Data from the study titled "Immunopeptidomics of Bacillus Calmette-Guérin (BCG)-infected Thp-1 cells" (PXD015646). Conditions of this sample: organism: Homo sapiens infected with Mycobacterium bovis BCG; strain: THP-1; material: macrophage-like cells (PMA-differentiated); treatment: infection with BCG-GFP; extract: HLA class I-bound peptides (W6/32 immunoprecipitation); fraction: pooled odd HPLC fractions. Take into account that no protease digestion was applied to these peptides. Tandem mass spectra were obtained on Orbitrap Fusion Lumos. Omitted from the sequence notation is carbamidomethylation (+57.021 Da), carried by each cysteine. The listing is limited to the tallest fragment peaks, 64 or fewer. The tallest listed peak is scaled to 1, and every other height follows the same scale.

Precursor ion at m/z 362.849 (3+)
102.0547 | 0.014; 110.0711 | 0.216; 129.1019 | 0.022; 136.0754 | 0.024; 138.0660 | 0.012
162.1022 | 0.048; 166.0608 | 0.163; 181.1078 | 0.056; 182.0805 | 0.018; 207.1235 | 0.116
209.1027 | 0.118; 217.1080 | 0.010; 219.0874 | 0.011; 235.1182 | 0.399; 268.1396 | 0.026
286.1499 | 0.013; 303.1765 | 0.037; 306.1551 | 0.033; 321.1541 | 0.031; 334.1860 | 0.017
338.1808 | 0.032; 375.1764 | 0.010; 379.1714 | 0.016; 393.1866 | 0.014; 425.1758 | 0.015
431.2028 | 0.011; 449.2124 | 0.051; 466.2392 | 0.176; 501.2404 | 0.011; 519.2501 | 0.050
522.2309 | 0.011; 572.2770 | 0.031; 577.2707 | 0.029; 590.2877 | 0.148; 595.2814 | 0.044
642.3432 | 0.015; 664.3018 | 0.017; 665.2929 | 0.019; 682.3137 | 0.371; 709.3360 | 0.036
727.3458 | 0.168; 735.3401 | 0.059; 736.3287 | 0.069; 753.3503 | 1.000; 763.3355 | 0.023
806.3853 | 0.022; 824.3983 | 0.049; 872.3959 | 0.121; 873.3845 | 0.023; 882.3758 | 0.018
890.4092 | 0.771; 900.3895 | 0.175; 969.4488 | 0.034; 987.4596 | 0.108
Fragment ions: 182.0805: y1 +Y; 338.1808: y2 +R; 466.2392: y3 +Q; 595.2814: y4 +E; 682.3137: y5 +S; 753.3503: y6 +A; 890.4092: y7 +H; 987.4596: y8 +P; 334.1860: b3 +VPH; 321.1541: y2-NH3; 449.2124: y3-NH3; 577.2707: y4-H2O; 664.3018: y5-H2O; 665.2929: y5-NH3; 735.3401: y6-H2O; 736.3287: y6-NH3; 872.3959: y7-H2O; 873.3845: y7-NH3; 969.4488: y8-H2O; 181.1078: int(HA-CO); 207.1235: int(PH-CO); 209.1027: int(HA); 235.1182: int(PH); 306.1551: int(PHA); 393.1866: int(PHAS); 425.1758: int(HASE); 501.2404: int(SEQR); 522.2309: int(PHASE); 102.0547: immonium E; 110.0711: immonium H; 136.0754: immonium Y
ID: VPHASEQRY
Est. probability: 99%
Competing matches: none found
Modified residues: none; Formula: C47H71N15O15; Theoretical neutral mass: 1085.5254 Da; Intensity explained: 78%; Backbone bonds with an ion: 8 of 8; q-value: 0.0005; From protein: NBAS subunit of NRZ tethering complex (NBAS, A2RRP1); Precursor neutral mass: 1085.525 Da